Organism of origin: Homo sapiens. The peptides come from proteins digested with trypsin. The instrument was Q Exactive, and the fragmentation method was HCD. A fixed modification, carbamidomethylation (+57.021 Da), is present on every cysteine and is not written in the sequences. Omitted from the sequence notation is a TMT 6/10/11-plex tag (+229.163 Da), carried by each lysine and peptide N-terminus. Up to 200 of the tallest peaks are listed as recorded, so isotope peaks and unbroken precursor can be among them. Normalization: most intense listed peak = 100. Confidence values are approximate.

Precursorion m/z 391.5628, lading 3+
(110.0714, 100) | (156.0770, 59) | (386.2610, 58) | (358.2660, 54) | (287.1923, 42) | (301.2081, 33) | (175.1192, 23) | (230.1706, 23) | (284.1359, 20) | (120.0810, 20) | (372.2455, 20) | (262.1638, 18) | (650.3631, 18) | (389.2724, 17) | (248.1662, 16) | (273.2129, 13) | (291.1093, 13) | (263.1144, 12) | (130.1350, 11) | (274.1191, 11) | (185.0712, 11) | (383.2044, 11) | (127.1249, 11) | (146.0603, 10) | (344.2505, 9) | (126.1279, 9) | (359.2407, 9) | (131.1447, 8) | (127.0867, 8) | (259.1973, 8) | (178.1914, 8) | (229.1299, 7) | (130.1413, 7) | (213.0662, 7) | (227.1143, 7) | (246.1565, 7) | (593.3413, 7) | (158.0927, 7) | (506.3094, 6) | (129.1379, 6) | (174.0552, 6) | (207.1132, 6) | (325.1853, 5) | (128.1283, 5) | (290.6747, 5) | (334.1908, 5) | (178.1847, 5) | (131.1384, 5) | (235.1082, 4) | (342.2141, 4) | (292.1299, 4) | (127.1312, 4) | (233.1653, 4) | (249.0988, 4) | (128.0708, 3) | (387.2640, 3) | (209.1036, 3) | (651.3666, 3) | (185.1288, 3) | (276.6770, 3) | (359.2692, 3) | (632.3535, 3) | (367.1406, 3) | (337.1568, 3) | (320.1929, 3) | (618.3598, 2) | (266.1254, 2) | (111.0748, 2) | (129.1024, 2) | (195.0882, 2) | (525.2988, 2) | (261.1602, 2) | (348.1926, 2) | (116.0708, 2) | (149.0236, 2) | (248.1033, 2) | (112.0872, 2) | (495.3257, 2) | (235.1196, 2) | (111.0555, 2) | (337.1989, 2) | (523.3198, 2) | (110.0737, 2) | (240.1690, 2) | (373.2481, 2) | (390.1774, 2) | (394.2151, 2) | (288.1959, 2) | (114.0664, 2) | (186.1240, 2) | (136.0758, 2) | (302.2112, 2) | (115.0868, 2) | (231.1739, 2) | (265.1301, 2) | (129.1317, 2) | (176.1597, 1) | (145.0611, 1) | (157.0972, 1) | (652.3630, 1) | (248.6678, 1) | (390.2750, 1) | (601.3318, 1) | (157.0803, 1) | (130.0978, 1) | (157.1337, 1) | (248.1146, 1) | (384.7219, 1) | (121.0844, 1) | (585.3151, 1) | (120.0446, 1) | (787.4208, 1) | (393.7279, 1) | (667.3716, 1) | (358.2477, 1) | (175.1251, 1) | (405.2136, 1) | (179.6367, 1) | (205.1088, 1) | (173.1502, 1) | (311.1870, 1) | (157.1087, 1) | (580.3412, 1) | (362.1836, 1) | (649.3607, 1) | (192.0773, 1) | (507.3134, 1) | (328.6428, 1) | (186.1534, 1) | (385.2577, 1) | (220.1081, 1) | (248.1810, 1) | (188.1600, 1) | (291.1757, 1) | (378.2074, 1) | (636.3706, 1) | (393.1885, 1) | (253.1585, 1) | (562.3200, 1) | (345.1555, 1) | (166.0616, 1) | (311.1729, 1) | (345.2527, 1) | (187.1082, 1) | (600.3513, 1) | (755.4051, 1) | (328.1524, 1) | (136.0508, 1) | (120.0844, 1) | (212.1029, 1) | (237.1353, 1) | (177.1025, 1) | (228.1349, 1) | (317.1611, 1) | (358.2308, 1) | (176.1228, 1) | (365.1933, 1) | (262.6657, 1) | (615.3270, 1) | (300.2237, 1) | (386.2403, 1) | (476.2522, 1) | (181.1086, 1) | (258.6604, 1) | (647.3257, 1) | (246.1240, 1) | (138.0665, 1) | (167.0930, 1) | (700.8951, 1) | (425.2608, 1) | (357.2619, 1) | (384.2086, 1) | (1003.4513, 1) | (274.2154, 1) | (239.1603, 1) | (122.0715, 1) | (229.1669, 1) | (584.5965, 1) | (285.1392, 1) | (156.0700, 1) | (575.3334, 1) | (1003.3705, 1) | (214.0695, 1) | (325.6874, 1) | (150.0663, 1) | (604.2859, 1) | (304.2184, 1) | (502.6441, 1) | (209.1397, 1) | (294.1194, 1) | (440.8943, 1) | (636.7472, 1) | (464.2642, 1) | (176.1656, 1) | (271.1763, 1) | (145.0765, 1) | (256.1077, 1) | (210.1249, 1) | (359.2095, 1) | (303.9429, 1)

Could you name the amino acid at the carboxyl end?
It is arginine (R).

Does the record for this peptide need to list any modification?
The answer is no.

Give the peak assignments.
110.0714 [Imm-H], 386.2610 [b2], 358.2660 [a2], 287.1923 [b1], 175.1192 [y1], 230.1706 [tag ion], 120.0810 [Imm-F], 262.1638 [b3++], 650.3631 [y6], 130.1350 [reporter ion], 274.1191 [internal GSF-H2O], 127.1249 [reporter ion], 126.1279 [reporter ion], 359.2407 [y3], 131.1447 [reporter ion], 259.1973 [a1], 229.1299 [y2-NH3], 130.1413 [reporter ion], 246.1565 [y2], 593.3413 [y5], 158.0927 [y1-NH3], 506.3094 [y4], 129.1379 [reporter ion], 207.1132 [internal SF-CO], 325.1853 [b5-H2O++], 128.1283 [reporter ion], 290.6747 [b4++], 334.1908 [b5++], 131.1384 [reporter ion], 235.1082 [internal SF], 342.2141 [y3-NH3], 292.1299 [internal GSF], 127.1312 [reporter ion], 233.1653 [internal FL-CO], 387.2640 [b2 M+1], 651.3666 [y6 M+1], 185.1288 [internal LA], 359.2692 [a2 M+1], 632.3535 [y6-H2O], 111.0748 [Imm-H M+1], 195.0882 [internal HG], 261.1602 [internal FL], 348.1926 [internal SFL], 112.0872 [Imm-R-NH3], 495.3257 [a3], 523.3198 [b3], 394.2151 [y7++], 288.1959 [b1 M+1], 231.1739 [tag ion M+1], 129.1317 [reporter ion], 145.0611 [internal GS], 157.1337 [internal LA-CO], 121.0844 [Imm-F M+1], 787.4208 [y7], 667.3716 [b5], 405.2136 [internal GSFL], 157.1087 [y1-H2O], 580.3412 [b4], 649.3607 [b5-H2O], 507.3134 [y4 M+1], 291.1757 [b4++ M+1], 253.1585 [b3-H2O++], 237.1353 [internal VH], 176.1228 [y1 M+1], 262.6657 [b3++ M+1], 167.0930 [internal HG-CO], 575.3334 [y5-H2O], 325.6874 [b5-H2O++ M+1], 209.1397 [internal VH-CO], 464.2642 [b7++]

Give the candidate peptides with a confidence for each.
GVHGSFLAR - firm, 99%

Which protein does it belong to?
Tyrosine-protein phosphatase non-receptor type 6 (PTPN6, P29350), residues 22 to 30.

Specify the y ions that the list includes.
y1, y2, y3, y4, y5, y6 and y7.

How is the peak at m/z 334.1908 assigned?
That peak, m/z 334.1908, is b5++: the first 5 residues (GVHGS), charge 2+.